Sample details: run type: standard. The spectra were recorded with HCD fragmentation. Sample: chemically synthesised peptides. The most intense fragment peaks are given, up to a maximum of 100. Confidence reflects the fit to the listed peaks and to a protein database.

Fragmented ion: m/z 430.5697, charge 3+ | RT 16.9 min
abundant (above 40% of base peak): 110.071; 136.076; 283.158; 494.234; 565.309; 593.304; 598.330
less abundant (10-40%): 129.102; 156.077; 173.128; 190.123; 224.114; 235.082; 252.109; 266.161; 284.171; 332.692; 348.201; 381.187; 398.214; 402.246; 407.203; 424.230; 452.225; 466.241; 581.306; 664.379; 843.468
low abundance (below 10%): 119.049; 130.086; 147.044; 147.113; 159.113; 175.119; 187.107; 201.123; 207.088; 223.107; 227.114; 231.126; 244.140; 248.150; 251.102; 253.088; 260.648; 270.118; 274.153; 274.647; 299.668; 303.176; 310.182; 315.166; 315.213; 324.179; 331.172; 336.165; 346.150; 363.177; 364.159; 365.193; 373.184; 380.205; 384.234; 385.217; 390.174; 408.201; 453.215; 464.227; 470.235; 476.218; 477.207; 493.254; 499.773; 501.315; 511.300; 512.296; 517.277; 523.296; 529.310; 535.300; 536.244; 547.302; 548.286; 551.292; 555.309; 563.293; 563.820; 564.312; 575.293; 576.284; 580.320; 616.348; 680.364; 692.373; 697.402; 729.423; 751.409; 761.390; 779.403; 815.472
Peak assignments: imm(H) = 110.071, y1-H2O = 129.102, y1-NH3 = 130.086, imm(Y) = 136.076, y1 = 147.113, internal SV-CO = 159.113, internal SI-CO = 173.128, internal SV = 187.107, internal SI = 201.123, a2 = 223.107, internal NH-CO = 224.114, internal SR = 244.140, b2 = 251.102, internal NH = 252.109, y2-H2O = 266.161, y2 = 284.171, y5++ = 299.668, internal SIN = 315.166, internal SRS = 331.172, internal INH = 365.193, y3-H2O = 380.205, y3-NH3 = 381.187, b3-NH3 = 390.174, y3 = 398.214, b3 = 407.203, internal SINH = 452.225, a4 = 466.241, b4-NH3 = 477.207, b4 = 494.234, y4 = 511.300, y10-NH3++ = 555.309, b10-H2O++ = 563.293, y10++ = 563.820, a5 = 565.309, b5-H2O = 575.293, y5-H2O = 580.320, y5-NH3 = 581.306, b5 = 593.304, y5 = 598.330, a6 = 664.379, b6 = 692.373, y6 = 697.402, a7 = 751.409, b7-H2O = 761.390, b7 = 779.403
Possible identities:
#1 YSRSVVSINHK (99%)
Modified residues: none; Bond coverage: 10 of 10; Neutral mass: 1288.687 Da